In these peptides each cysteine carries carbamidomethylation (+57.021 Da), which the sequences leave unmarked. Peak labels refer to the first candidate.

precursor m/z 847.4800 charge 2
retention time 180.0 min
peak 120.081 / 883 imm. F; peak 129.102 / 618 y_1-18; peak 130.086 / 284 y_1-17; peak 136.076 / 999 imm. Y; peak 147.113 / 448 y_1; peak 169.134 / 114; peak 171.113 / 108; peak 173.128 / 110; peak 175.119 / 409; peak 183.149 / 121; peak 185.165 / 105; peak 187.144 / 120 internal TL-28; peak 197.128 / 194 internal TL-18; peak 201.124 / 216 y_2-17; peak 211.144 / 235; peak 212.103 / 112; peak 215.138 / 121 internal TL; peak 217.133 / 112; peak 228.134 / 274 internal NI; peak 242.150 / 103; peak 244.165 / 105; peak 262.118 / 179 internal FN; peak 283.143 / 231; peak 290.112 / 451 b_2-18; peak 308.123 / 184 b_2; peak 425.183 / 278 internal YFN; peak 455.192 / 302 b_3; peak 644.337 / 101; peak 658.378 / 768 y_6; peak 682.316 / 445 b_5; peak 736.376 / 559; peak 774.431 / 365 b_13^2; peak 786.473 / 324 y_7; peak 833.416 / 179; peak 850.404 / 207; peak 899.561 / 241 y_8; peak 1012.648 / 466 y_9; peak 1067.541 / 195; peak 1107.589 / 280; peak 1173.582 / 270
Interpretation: [Carbamyl]-TYFNILIKPETLAK [high]
Theoretical neutral mass: 1692.9451 Da | Explained intensity: 69% | Backbone bonds with an ion: 7 of 13 | Protein match: Nardilysin (NRDC, O43847) | Residues: 801-814 | Protein's organism: Homo sapiens | Observed mass: 1692.945 Da

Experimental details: Source organism: Homo sapiens. Experimental condition: run type: fraction series; strain: HEK293; material: cells; dose: 250 µg peptide; fraction: 06. Digestion enzyme: trypsin. Precursors were fragmented using HCD.